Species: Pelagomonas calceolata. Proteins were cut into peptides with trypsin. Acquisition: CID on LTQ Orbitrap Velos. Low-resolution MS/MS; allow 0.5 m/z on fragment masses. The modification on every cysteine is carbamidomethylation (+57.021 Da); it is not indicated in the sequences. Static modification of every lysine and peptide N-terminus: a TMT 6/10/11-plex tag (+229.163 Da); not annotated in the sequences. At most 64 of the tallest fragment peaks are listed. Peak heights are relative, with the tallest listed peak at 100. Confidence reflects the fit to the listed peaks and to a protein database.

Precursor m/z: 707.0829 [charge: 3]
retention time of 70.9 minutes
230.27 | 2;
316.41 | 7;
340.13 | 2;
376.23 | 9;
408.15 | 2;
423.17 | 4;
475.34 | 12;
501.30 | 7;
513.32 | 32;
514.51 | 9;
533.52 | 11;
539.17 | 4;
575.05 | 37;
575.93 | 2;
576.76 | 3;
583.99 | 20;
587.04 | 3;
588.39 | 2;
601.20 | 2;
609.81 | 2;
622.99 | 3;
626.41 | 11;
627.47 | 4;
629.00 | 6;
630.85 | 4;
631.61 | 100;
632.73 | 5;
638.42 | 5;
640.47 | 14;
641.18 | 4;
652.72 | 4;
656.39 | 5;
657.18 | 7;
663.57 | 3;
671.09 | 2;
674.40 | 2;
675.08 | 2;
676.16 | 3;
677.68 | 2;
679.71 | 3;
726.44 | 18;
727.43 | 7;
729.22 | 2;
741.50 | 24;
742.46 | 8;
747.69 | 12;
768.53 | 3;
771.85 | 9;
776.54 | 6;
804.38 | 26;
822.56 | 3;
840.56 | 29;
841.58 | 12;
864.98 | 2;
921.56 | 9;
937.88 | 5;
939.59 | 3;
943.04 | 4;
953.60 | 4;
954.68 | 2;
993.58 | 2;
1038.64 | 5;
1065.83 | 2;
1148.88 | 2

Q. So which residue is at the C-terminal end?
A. That is arginine (R).

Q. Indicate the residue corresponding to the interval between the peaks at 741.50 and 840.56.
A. The observed gap, 99.06, agrees with the residue mass of valine (V), 99.07.

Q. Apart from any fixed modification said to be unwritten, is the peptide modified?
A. No modification to report.

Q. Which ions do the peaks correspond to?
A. b11-H2O(2+) (631.61), b10-H2O(2+) (575.05), y5 (513.32), y8 (840.56), b14(2+) (804.38), y7 (741.50), b10(2+) (583.99), b6 (726.44), b13(2+) (747.69), y8 M+1 (841.58), b9(2+) (533.52), y6 (626.41), y5 M+1 (514.51), y7 M+1 (742.46), b3 (501.30), b6 M+1 (727.43), y9 (953.60), y6 M+1 (627.47), y8-H2O (822.56), y9 M+1 (954.68)

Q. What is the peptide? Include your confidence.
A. VTAPGAPELTLVDLPGLAR (99%)

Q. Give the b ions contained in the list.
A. b3, b6, b9, b10, b13 and b14.